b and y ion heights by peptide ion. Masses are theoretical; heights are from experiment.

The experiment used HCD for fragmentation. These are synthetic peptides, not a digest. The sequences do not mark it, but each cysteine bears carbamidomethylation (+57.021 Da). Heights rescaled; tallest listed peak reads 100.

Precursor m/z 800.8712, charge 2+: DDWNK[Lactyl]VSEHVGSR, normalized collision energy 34
	175.119;32 y1
	231.061;5 b2
	262.151;4 y2
	319.172;37 y3
	417.140;12 b3
	418.241;15 y4
	531.183;15 b4
	535.783;5 y9²⁺
	555.300;28 y5
	592.805;8 y10²⁺
	684.342;15 y6
	685.844;4 y11²⁺
	731.299;31 b5
	771.374;100 y7
	870.443;76 y8
	1070.559;40 y9
	1184.602;28 y10
	1282.570;3 b10
	1370.681;3 y11

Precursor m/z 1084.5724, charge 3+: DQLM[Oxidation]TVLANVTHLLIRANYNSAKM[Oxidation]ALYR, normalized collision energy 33
	175.119;45 y1
	244.093;28 b2
	338.182;55 y2
	357.177;39 b3
	451.266;31 y3
	726.879;42 b13²⁺
	1002.492;77 b9
	1202.609;100 b11
	1452.752;48 b13
	1565.836;34 b14

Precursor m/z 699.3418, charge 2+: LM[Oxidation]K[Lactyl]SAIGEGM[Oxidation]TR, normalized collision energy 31
	175.119;17 y1
	261.127;59 b2
	276.167;2 y2
	423.202;4 y3
	461.243;28 b3
	480.223;13 y4
	548.275;7 b4
	569.282;4 y10²⁺
	609.266;10 y5
	612.286;2 b11²⁺
	619.312;10 b5
	642.800;7 y11²⁺
	666.288;100 y6
	732.396;4 b6
	779.372;50 y7
	850.409;40 y8
	918.460;3 b8
	937.441;78 y9
	1137.557;51 y10

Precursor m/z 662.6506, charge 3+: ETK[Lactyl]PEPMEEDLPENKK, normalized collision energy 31
	147.113;17 y1
	231.098;5 b2
	264.637;1 b4²⁺
	275.208;4 y2
	308.177;15 y5²⁺
	329.158;1 b5²⁺
	364.719;6 y6²⁺
	377.685;1 b6²⁺
	389.251;10 y3
	422.232;1 y7²⁺
	431.214;8 b3
	486.753;2 y8²⁺
	518.293;5 y4
	551.275;5 y9²⁺
	615.346;55 y5
	616.795;5 y10²⁺
	657.309;13 b5
	665.321;100 y11²⁺
	686.303;1 b11²⁺
	728.430;19 y6
	729.843;9 y12²⁺
	754.362;1 b6
	778.369;41 y13²⁺
	843.457;11 y7
	878.427;5 y14²⁺
	885.402;4 b7
	928.951;1 y15²⁺
	972.500;10 y8
	1101.542;18 y9
	1232.583;4 y10
	1258.514;1 b10
	1329.635;22 y11
	1371.598;1 b11
	1555.731;1 y13

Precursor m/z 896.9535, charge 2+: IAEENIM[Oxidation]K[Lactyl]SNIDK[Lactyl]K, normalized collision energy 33
	147.113;27 y1
	185.128;59 b2
	314.171;20 b3
	347.229;100 y2
	443.214;12 b4
	462.256;69 y3
	557.257;30 b5
	575.340;23 y4
	689.383;26 y5
	776.415;81 y6
	817.376;14 b7
	976.531;75 y7
	1123.566;71 y8
	1236.650;18 y9
	1350.693;19 y10

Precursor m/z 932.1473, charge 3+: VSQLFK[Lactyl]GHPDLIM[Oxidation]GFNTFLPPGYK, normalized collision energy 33
	147.113;8 y1
	187.108;2 b2
	310.176;2 y2
	315.166;7 b3
	367.198;5 y3
	428.250;3 b4
	464.250;22 y4
	561.303;100 y5
	674.387;8 y6
	704.385;1 b12²⁺
	821.456;4 y7
	922.503;4 y8
	969.515;4 b8
	1036.546;4 y9
	1181.595;2 b10
	1183.615;2 y10
	1240.636;5 y11
	1240.638;5 y21²⁺
	1294.679;4 b11
	1324.665;1 b23²⁺
	1387.672;2 y12
	1407.763;3 b12